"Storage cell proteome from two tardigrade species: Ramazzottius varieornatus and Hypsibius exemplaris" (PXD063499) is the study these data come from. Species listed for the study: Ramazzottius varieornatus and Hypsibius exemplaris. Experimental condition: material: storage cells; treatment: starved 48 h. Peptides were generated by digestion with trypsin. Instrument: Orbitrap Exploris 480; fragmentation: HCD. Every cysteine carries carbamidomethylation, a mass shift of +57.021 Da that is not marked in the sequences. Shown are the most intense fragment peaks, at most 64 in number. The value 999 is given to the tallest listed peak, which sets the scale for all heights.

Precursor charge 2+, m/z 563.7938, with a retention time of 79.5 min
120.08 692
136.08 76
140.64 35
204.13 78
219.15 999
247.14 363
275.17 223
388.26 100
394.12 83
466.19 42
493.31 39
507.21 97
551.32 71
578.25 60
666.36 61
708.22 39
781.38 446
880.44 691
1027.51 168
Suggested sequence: VFVDDYLAGK [high, 99%]
Modifications: none | Elemental formula: C53H79N11O16 | Precursor mass error: +2.1 ppm | Matched intensity: 95% | Measured neutral mass: 1125.573 Da | Order not shown by the fragments: G9-K10
Marked peaks:
219.15  a2
120.08  imm(F)
880.44  y8
781.38  y7
247.14  b2
275.17  y3
1027.51  y9
388.26  y4
507.21  DDYL internal
394.12  DDY internal
204.13  y2
136.08  imm(Y)
551.32  y5
666.36  y6